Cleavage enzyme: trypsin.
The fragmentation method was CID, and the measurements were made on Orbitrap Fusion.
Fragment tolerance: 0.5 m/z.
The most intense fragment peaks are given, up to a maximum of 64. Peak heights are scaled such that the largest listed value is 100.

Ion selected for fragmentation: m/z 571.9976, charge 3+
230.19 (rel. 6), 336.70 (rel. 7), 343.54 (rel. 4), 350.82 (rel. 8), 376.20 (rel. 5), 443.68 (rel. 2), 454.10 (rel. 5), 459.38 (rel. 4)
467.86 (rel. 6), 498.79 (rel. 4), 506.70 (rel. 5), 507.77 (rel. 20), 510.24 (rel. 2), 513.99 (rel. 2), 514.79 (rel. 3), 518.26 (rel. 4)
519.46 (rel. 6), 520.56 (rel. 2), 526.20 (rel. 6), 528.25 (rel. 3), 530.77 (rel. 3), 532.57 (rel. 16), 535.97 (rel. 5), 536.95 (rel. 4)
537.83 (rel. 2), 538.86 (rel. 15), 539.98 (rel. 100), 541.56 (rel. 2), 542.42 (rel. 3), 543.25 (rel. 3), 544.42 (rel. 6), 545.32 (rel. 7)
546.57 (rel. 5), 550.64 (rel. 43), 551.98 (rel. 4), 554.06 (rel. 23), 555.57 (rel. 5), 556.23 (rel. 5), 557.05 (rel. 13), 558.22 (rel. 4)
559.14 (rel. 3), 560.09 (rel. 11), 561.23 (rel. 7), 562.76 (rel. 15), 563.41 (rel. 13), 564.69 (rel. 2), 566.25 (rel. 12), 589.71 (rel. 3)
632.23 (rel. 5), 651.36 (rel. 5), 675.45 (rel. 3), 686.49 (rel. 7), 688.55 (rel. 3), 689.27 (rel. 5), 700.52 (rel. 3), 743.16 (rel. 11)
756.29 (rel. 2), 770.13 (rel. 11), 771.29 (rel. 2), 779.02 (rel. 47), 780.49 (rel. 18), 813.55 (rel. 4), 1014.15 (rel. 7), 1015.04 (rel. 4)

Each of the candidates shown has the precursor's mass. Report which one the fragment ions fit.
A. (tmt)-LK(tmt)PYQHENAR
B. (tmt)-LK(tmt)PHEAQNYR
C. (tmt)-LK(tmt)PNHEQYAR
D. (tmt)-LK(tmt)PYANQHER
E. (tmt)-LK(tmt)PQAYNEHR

Result: B, (tmt)-LK(tmt)PHEAQNYR.

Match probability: 0.99
Fragment matches: y8^2 at 507.77, y6 or b3-17 at 780.49, b5^2 at 532.57, precursor-18^3 at 566.25, b2^2 at 350.82, y9^2 at 686.49, y5 at 651.36, b2 at 700.52